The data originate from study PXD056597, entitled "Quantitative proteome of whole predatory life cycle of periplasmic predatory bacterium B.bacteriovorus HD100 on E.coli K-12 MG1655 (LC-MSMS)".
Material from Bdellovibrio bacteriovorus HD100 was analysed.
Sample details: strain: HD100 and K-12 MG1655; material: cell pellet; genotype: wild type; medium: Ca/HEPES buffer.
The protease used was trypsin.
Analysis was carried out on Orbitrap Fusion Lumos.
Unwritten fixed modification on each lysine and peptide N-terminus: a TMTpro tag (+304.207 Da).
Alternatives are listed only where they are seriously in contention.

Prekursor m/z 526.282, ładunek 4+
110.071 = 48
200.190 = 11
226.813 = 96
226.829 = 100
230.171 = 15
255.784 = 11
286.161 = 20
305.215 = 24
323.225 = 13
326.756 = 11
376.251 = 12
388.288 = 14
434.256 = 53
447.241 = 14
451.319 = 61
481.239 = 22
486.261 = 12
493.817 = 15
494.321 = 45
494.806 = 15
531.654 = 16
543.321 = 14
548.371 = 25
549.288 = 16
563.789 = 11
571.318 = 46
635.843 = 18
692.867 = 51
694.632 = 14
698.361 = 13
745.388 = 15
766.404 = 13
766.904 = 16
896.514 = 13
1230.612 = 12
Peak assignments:
- 451.32: y1+
- 635.84: y8++
- 692.87: y9++
- 766.40: y10++
- 434.26: b1+
- 571.32: b2+
- 286.16: b2++
- 481.24: b5++
- 543.32: a2+
- 110.07: imm H
- 305.22: intact tag
- 766.90: y10++ isotope
Peptide matches:
#1 EHFNEMQAGFRK, confident, 99%
Elemental formula: C81[13C]14H146N22[15N]4O25S
Calculated monoisotopic mass: 2101.1024 Da
Backbone bonds with an ion: 6 of 11
Source protein: Uncharacterized protein (Bd0334, Q6MQW8)
Protein positions: 303-314
Taxon: Bdellovibrio bacteriovorus
Neutral mass: 2101.099 Da
Residues whose order the peaks leave open: M6-R11